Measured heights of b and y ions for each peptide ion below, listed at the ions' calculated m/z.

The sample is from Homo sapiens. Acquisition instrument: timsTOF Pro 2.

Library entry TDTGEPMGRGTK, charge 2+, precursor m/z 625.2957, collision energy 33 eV
(318.130 211) "b3"
(375.151 451) "b4"
(504.194 480) "b5"
(518.305 778) "y5"
(649.345 96) "y6"
(746.398 999) "y7"
(875.440 211) "y8"
(932.462 288) "y9"
(1002.431 451) "b10"
(1033.510 355) "y10"
(1103.479 240) "b11"
(1148.536 528) "y11"

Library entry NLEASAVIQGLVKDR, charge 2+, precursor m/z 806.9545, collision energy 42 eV
(228.134 277) "b2"
(290.146 397) "y2"
(357.177 590) "b3"
(418.241 277) "y3"
(428.214 349) "b4"
(515.246 132) "b5"
(517.309 999) "y4"
(586.283 120) "b6"
(630.393 120) "y5"
(685.352 120) "b7"
(687.415 457) "y6"
(798.436 241) "b8"
(815.473 759) "y7"
(928.557 626) "y8"
(1027.626 337) "y9"
(1098.663 120) "y10"
(1185.695 289) "y11"
(1195.668 554) "b12"
(1256.732 301) "y12"
(1385.775 674) "y13"

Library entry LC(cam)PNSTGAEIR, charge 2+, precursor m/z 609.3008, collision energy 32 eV
(274.122 473) "b2"
(288.203 158) "y2"
(417.246 203) "y3"
(485.218 158) "b4"
(488.283 90) "y4"
(545.304 466) "y5"
(646.352 496) "y6"
(733.384 406) "y7"
(847.427 83) "y8"
(944.480 999) "y9"

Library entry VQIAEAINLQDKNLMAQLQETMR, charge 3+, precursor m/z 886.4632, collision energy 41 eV
(228.134 573) "b2"
(407.207 133) "y3"
(536.250 906) "y4"
(541.298 146) "b5"
(554.268 613) "y9^2"
(612.335 266) "b6"
(662.367 320) "b12^2"
(664.308 213) "y5"
(719.388 639) "b13^2"
(775.930 746) "b14^2"
(777.392 333) "y6"
(853.422 706) "y14^2"
(876.969 200) "b16^2"
(909.964 133) "y15^2"
(940.999 999) "b17^2"
(966.985 440) "y16^2"
(976.488 333) "y8"
(1059.046 493) "y18^2"
(1107.529 133) "y9"
(1123.567 133) "y19^2"
(1159.086 426) "y20^2"
(1215.628 599) "y21^2"
(1323.727 133) "b12"

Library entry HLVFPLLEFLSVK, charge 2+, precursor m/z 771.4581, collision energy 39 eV
(251.150 999) "b2"
(333.213 135) "y3"
(350.219 419) "b3"
(446.297 47) "y4"
(497.287 288) "b4"
(593.366 165) "y5"
(594.340 106) "b5"
(707.424 42) "b6"
(722.408 224) "y6"
(820.508 186) "b7"
(949.551 106) "b8"
(1045.629 47) "y9"
(1096.619 97) "b9"
(1192.698 292) "y10"
(1209.703 89) "b10"
(1291.766 97) "y11"
(1296.735 199) "b11"
(1404.850 51) "y12"

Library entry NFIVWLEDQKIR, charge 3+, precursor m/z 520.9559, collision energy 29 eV
(262.119 861) "b2"
(375.203 947) "b3"
(416.298 190) "y3"
(451.259 964) "y7^2"
(544.298 637) "y8^2"
(544.357 999) "y4"
(593.833 190) "y9^2"
(659.383 396) "y5"
(788.426 913) "y6"
(901.510 758) "y7"
(1087.589 396) "y8"
(1186.658 344) "y9"

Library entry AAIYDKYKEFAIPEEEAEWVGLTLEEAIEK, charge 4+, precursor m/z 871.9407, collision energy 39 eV
(389.239 527) "y3"
(416.227 450) "y7^2"
(460.277 724) "y4"
(466.750 373) "y8^2"
(589.319 362) "y5"
(615.314 483) "b10^2"
(662.351 230) "b6"
(707.374 351) "b12^2"
(718.362 406) "y6"
(820.422 241) "b14^2"
(831.446 263) "y7"
(932.494 373) "y8"
(949.465 121) "b16^2"
(1045.578 505) "y9"
(1049.504 999) "b18^2"
(1102.599 988) "y10"
(1128.568 143) "y20^2"
(1142.544 110) "b19^2"
(1229.620 121) "b10"
(1277.131 450) "b22^2"
(1327.655 450) "b23^2"
(1413.741 252) "b12"

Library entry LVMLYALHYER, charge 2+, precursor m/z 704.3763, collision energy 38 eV
(213.160 526) "b2"
(344.200 579) "b3"
(457.284 505) "b4"
(467.225 347) "y3"
(604.284 852) "y4"
(691.385 242) "b6"
(717.368 620) "y5"
(788.405 999) "y6"
(951.468 736) "y7"
(1064.552 263) "y8"
(1195.593 473) "y9"

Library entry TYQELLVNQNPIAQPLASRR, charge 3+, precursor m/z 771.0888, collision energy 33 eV
(350.217 75) "y6^2"
(393.177 201) "b3"
(522.219 388) "b4"
(554.833 604) "y10^2"
(611.854 268) "y11^2"
(635.304 723) "b5"
(732.905 75) "y13^2"
(748.388 365) "b6"
(782.439 97) "y14^2"
(838.981 515) "y15^2"
(847.456 455) "b7"
(895.523 432) "y16^2"
(960.045 999) "y17^2"
(961.499 164) "b8"
(1024.074 537) "y18^2"
(1108.659 186) "y10"
(1203.600 157) "b10"

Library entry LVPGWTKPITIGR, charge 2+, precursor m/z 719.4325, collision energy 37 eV
(446.272 260) "y4"
(553.313 187) "b5"
(559.356 235) "y5"
(656.409 999) "y6"
(784.504 228) "y7"
(885.552 235) "y8"
(1071.631 35) "y9"
(1093.641 73) "b10"
(1128.652 314) "y10"
(1225.705 219) "y11"

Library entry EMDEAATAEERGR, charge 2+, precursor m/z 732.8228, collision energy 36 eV
(388.242 795) "y3"
(517.284 734) "y4"
(717.364 204) "y6"
(748.282 550) "b7"
(819.319 754) "b8"
(960.486 999) "y9"

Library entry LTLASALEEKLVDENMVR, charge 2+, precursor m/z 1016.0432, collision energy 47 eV
(328.223 615) "b3"
(399.260 132) "b4"
(519.271 143) "y4"
(557.329 999) "b6"
(648.313 263) "y5"
(670.413 318) "b7"
(763.340 659) "y6"
(862.409 274) "y7"
(975.493 483) "y8"
(1056.594 505) "b10"
(1103.588 582) "y9"
(1169.678 593) "b11"
(1232.630 110) "y10"
(1268.746 263) "b12"
(1361.673 121) "y11"
(1383.773 285) "b13"
(1474.757 263) "y12"

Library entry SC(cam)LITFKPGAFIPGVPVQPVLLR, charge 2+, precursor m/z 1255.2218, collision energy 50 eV
(575.286 999) "b5"
(725.467 217) "y6"
(921.588 586) "y8"
(1174.731 304) "y11"
(1659.995 239) "y16"

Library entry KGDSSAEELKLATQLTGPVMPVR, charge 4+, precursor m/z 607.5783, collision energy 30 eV
(301.151 451) "b3"
(349.705 575) "y6^2"
(371.240 451) "y3"
(402.672 530) "b8^2"
(475.215 124) "b5"
(502.281 999) "y4"
(546.252 212) "b6"
(579.804 398) "b11^2"
(601.349 619) "y5"
(615.322 521) "b12^2"
(665.846 221) "b13^2"
(675.294 380) "b7"
(698.402 973) "y6"
(729.875 221) "b14^2"
(755.423 318) "y7"
(804.337 486) "b8"
(836.941 177) "b16^2"
(856.471 539) "y8"
(917.421 486) "b9"
(969.555 212) "y9"
(1045.516 106) "b10"
(1158.600 195) "b11"